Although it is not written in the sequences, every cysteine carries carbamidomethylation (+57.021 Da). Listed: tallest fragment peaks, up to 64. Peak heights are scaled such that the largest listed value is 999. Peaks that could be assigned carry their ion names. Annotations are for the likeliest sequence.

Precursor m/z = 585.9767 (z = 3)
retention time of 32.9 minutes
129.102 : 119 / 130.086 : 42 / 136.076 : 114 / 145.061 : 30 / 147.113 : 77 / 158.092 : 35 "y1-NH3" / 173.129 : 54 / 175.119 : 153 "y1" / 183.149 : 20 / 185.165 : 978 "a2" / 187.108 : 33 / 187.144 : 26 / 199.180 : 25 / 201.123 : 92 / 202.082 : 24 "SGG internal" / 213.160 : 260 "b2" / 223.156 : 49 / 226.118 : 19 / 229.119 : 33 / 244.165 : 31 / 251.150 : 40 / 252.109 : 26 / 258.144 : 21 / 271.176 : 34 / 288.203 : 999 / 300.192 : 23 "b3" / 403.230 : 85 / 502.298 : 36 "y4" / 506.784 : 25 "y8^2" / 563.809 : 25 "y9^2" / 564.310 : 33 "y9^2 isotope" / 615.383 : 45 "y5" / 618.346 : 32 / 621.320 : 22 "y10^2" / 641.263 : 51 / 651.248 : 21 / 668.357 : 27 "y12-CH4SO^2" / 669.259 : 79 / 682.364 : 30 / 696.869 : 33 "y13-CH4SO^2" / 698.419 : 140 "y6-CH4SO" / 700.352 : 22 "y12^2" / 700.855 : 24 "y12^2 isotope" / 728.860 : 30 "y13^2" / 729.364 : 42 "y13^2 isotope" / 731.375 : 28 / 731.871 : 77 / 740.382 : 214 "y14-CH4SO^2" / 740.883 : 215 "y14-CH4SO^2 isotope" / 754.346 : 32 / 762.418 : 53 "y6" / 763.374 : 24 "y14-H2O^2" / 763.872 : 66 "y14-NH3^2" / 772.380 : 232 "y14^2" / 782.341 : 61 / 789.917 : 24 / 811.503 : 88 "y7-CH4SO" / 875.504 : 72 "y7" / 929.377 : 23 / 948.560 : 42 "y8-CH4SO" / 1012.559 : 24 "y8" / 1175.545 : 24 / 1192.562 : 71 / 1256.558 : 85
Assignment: LVSGGTDNHLM(ox)LIDVR
Conf.: 99%
Modified residues: oxidation on M11
Formula: C74H126N22O25S
Monoisotopic mass: 1754.8985 Da
Mass error: +5.5 ppm
Intensity explained: 54%
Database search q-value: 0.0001
From protein: Glycine/serine hydroxymethyltransferase (SAMN05660923_01725, A0A1H2YUA5)
Measured neutral mass: 1754.908 Da

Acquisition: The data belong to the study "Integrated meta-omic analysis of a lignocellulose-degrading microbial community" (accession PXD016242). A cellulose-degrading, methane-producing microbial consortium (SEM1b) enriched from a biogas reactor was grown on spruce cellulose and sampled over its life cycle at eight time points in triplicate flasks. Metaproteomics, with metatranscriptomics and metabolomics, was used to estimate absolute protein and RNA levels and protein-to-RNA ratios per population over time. Conditions of this sample: organism: SEM1b microbial consortium (Ruminiclostridium thermocellum, Coprothermobacter proteolyticus, Methanothermobacter thermautotrophicus and others); material: cells from culture; medium: spruce cellulose medium; time: 23 h. Cleavage enzyme: trypsin. Mass spectrometer Q Exactive, fragmentation HCD.